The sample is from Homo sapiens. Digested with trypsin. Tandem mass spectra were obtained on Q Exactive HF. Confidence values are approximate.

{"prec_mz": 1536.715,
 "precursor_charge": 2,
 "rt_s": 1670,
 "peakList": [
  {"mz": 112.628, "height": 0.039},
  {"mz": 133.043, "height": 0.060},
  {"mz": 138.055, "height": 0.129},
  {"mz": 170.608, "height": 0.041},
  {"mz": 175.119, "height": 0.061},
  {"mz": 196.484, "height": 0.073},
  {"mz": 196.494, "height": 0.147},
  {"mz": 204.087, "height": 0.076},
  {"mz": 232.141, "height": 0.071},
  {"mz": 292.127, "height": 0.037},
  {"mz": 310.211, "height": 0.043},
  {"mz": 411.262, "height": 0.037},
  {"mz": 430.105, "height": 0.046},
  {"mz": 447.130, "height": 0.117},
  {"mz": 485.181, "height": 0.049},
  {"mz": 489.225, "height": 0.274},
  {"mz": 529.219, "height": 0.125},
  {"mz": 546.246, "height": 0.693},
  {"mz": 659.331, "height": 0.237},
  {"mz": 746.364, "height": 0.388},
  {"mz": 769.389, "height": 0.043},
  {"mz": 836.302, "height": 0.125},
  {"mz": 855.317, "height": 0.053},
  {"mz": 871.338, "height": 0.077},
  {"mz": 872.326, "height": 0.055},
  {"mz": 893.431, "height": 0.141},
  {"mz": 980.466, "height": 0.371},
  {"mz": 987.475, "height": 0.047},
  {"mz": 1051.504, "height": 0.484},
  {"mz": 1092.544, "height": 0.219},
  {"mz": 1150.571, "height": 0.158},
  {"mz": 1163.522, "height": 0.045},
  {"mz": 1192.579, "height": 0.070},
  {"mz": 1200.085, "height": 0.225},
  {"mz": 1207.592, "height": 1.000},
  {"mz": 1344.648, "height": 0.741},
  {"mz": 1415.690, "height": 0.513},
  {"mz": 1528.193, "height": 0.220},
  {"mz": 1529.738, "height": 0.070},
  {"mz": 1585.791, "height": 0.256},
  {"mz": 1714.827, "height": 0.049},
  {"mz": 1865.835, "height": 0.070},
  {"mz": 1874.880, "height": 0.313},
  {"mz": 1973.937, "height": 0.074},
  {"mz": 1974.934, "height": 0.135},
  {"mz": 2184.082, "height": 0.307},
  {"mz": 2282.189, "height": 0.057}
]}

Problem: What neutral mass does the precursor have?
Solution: 3071.415 Da, i.e. (m/z − 1.00728) × 2.

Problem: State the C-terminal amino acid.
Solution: Arginine, i.e. R.

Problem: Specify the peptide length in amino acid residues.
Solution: 31 residues in total.

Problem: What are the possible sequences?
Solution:
  GGIC[Carbamidomethyl]NGDGGTPLVC[Carbamidomethyl]EGLAHGVASFSLGPC[Carbamidomethyl]GR | 0.99

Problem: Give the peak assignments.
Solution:
1207.592,y12
1344.648,y13
546.246,y5
1415.690,y14
1051.504,y10
746.364,y7
980.466,y9
1874.880,y18
2184.082,y21
489.225,y4
1585.791,y16
659.331,y6
1200.085,y24²⁺
1528.193,parent-NH3²⁺
1092.544,y21²⁺
1150.571,y11
893.431,y8
1974.934,y19 isotope
529.219,y5-NH3
447.130,internal C[Carbamidomethyl]NGD
871.338,b10-H2O
1973.937,y19
232.141,y2
1865.835,b19
175.119,y1
133.043,imm C(cam)
872.326,b10-NH3
1714.827,y17
485.181,b5-NH3
987.475,y19²⁺
310.211,internal PLV
411.262,internal TPLV

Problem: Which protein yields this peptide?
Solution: Azurocidin (AZU1, P20160), residues 194 to 224.

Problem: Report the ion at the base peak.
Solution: What appears at m/z 1207.592 is y12, namely the last 12 residues (GVASFSLGPCGR), charge 1+.

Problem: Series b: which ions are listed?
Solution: b19.

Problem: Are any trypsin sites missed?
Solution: Zero.